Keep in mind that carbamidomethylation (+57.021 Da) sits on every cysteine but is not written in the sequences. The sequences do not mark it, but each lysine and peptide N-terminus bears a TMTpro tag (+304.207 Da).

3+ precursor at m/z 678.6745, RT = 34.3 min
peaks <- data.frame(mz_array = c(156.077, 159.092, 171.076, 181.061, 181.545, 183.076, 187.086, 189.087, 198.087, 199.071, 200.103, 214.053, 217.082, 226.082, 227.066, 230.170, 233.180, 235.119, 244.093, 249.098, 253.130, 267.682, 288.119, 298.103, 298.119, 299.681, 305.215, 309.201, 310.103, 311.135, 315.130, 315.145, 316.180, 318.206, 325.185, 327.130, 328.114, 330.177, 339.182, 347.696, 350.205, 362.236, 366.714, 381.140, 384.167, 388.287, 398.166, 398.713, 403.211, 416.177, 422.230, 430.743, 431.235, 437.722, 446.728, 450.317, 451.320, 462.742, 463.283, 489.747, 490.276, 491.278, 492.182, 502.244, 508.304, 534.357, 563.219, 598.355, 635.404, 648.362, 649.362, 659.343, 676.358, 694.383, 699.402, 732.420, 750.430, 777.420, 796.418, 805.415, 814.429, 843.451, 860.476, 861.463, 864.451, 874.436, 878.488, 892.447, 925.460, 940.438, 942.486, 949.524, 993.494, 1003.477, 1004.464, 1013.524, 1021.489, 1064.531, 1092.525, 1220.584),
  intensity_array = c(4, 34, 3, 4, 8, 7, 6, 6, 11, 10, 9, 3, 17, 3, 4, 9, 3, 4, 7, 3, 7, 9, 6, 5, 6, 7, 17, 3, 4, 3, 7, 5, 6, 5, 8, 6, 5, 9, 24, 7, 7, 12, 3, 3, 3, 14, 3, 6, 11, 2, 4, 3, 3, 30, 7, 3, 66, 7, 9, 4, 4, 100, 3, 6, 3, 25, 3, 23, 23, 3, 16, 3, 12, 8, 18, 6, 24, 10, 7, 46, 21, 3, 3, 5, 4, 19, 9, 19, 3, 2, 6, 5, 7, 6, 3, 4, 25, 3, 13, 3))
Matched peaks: 451.320 y1, 598.355 y2, 299.681 y2²⁺, 699.402 y3, 350.205 y3²⁺, 814.429 y4, 942.486 y5, 1013.524 y6, 362.236 b1, 491.278 b2, 805.415 b4, 892.447 b5, 1021.489 b6, 1092.525 b7, 1220.584 b8, 534.357 y2-CH4SO, 267.682 y2-CH4SO²⁺, 635.404 y3-CH4SO, 318.206 y3-CH4SO²⁺, 750.430 y4-CH4SO, 796.418 y4-H2O, 398.713 y4-H2O²⁺, 878.488 y5-CH4SO, 925.460 y5-NH3, 462.742 y5-H2O²⁺, 949.524 y6-CH4SO, 659.343 b3-H2O, 874.436 b5-H2O, 1003.477 b6-H2O, 1004.464 b6-NH3, 463.283 a2, 649.362 a3, 777.420 a4, 864.451 a5, 993.494 a6, 1064.531 a7, 189.087 int(SE-CO), 199.071 int(SE-H2O), 200.103 int(AQ), 217.082 int(SE), 244.093 int(QD), 288.119 int(SEA), 315.130 int(AQD), 315.145 int(WQ), 416.177 int(QSEA), 159.092 W immonium, 305.215 cleaved tag
Possible peptides:
#1 GEWQSEAQDTM(ox)K, 0.99
Modifications: oxidation on M11 | Calculated mass: 2033.0021 Da | Bonds covered: 10 of 11 | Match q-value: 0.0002 | Residues whose order the peaks leave open: W3-Q4

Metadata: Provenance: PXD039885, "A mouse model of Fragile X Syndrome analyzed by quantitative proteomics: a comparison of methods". The sample under study is from Mus musculus. Sample conditions: material: cerebellum; tmt mix: wild type and Fmr1 knockout. Digest: trypsin. Setup: Orbitrap Eclipse, HCD.